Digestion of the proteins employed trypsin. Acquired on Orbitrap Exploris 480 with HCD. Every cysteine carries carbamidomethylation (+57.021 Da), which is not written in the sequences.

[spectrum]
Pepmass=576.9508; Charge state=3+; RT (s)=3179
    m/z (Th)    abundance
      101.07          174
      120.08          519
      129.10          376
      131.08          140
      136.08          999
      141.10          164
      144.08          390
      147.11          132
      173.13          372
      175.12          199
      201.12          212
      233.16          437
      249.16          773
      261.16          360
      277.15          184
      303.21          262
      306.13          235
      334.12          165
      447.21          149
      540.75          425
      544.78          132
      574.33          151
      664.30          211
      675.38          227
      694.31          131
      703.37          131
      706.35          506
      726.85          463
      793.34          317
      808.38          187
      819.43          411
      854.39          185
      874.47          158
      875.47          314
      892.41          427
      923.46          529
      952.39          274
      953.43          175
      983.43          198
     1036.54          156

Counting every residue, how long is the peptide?
Residues: 15.

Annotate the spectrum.
136.08 is imm Y, 249.16 is a2+, 923.46 is y8+, 726.85 is y13++, 303.21 is y2+, 175.12 is y1+, 808.38 is y14++, 277.15 is b2+, 101.07 is imm Q, 1036.54 is y9+, 574.33 is y5+, 703.37 is y6+

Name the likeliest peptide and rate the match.
LYGAQCIGYEGVDKR
Certainty: 99%

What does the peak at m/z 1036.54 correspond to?
For m/z 1036.54, the assignment is y9+: the last 9 residues (IGYEGVDKR), charge 1+.

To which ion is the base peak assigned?
The ion observed at m/z 136.08 is imm Y. It represents the immonium ion of tyrosine.

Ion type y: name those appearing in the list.
y1, y2, y5, y6, y8, y9, y13 and y14.